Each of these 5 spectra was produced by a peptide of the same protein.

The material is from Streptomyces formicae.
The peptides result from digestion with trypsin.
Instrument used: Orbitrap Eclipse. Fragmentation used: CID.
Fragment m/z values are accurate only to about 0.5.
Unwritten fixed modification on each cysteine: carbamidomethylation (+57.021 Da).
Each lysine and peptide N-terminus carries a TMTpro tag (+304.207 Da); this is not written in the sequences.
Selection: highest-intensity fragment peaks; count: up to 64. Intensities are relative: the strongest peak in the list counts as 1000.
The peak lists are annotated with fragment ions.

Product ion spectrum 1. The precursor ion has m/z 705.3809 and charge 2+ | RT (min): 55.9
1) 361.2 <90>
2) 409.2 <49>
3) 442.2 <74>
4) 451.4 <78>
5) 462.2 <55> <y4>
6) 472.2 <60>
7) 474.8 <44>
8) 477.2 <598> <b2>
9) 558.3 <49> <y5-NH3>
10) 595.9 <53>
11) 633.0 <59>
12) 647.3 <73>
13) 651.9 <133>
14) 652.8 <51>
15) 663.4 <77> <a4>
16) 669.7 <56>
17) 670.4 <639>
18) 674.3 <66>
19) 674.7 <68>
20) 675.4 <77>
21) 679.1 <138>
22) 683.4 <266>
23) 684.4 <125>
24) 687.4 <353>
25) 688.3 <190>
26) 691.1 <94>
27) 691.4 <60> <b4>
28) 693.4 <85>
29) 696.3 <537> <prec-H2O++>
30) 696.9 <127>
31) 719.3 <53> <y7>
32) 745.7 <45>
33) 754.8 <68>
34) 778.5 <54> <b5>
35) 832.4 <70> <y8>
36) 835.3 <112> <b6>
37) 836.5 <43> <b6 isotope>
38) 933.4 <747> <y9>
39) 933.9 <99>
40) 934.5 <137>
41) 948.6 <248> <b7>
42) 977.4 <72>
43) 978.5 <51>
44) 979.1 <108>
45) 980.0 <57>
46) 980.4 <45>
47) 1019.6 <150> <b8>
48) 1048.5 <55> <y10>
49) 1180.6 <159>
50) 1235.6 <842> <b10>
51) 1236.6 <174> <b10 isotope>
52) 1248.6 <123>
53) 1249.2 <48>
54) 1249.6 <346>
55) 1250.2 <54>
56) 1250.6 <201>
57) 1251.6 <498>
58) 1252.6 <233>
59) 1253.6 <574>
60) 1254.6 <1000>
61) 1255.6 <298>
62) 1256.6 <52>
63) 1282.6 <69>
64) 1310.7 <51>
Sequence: GDTLSGIATDR (99%)

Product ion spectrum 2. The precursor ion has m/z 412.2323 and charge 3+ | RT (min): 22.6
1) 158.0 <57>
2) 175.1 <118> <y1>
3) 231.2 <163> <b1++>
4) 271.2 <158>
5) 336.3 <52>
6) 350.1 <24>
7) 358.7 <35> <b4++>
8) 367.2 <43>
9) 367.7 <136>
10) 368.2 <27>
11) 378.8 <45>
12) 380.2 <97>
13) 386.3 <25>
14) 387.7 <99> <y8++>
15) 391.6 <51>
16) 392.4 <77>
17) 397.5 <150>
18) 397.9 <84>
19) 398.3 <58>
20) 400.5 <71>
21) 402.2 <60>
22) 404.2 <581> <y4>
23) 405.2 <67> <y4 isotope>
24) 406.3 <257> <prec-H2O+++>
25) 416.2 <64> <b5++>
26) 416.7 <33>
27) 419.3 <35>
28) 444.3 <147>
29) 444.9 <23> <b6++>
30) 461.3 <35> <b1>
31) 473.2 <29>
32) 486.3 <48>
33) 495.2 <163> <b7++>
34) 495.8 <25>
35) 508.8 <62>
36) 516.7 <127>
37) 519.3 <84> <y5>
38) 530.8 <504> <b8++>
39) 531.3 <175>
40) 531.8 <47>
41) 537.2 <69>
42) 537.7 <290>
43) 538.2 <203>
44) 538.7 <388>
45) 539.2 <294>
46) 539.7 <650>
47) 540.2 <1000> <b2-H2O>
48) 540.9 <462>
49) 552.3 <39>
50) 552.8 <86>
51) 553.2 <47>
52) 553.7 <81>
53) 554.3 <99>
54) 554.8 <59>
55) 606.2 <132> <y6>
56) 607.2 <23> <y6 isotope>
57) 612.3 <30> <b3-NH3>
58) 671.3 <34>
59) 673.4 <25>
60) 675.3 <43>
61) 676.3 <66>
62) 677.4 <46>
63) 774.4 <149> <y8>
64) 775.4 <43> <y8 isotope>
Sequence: RPASDGTAR (99%)

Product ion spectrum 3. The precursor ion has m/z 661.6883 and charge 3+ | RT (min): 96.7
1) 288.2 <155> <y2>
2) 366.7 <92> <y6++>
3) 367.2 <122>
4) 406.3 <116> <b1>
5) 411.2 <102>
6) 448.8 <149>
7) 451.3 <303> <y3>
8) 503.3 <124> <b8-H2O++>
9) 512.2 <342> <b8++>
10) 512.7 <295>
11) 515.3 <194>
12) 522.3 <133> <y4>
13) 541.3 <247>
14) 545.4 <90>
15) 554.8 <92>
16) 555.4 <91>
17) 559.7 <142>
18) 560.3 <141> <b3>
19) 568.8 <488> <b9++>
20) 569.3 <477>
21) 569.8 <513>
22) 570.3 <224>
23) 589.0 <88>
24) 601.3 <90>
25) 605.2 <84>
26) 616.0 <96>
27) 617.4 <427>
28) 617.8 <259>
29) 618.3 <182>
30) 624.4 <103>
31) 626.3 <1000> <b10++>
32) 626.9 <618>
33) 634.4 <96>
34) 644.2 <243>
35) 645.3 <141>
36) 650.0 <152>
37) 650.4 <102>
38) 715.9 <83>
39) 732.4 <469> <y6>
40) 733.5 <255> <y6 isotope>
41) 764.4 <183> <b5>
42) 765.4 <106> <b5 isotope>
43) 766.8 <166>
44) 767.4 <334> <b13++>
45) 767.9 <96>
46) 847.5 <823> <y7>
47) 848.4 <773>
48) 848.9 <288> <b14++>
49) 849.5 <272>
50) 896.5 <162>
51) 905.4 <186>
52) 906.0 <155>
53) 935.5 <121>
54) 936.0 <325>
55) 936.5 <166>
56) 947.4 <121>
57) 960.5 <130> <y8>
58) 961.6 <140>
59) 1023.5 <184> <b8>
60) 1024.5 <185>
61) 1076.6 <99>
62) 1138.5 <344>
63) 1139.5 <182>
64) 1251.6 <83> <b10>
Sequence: TGPGFGSDIDPLAYLR (99%)

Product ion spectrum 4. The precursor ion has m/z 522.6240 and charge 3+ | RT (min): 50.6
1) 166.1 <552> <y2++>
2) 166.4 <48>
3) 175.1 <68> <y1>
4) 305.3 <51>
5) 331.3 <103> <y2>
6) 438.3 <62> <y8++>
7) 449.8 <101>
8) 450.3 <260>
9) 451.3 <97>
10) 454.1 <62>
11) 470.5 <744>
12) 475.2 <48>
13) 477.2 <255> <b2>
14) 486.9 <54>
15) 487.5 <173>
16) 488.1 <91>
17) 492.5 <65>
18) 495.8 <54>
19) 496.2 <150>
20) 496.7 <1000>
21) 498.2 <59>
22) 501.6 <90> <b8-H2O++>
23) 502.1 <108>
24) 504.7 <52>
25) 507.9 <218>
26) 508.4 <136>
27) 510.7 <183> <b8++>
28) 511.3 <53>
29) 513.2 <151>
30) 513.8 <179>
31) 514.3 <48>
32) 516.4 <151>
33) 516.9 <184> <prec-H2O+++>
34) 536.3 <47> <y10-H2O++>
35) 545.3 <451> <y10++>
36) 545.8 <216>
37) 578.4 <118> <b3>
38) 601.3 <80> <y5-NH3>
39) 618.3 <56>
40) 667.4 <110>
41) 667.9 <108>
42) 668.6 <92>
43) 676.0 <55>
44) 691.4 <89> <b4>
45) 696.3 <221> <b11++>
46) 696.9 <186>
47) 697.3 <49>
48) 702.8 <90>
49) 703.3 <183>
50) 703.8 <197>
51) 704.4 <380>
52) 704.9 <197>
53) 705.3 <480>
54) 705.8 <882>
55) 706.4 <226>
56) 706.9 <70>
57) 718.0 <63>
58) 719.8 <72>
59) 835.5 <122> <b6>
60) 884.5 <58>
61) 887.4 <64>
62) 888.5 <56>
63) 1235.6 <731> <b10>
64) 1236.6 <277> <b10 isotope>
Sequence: GDTLSGIATDRR (99%)

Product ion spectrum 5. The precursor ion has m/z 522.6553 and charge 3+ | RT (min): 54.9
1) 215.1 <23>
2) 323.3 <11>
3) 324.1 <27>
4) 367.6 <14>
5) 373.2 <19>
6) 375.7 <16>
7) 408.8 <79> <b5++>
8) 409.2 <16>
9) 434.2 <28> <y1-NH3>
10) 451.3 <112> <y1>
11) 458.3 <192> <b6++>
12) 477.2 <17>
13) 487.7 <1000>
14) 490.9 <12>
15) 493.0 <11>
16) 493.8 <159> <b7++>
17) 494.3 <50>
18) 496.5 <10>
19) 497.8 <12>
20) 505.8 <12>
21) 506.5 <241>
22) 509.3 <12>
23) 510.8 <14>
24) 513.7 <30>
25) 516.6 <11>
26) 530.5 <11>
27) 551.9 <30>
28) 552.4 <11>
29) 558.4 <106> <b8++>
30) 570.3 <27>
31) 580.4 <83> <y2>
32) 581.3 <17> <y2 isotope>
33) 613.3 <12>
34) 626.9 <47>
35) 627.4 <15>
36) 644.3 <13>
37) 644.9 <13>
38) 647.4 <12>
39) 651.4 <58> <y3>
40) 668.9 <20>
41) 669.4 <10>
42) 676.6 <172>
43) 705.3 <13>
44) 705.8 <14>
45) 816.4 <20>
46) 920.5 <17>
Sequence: AQQIAVAEK (99%)

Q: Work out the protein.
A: Putative secreted protein (KY5_7364, A0A291QLE7).

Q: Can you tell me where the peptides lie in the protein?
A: AQQIAVAEK (96-104), GDTLSGIATDR (175-185), GDTLSGIATDRR (175-186), RPASDGTAR (223-231), TGPGFGSDIDPLAYLR (407-422).

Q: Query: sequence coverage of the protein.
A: The covered part amounts to 46 of 428 residues (11%).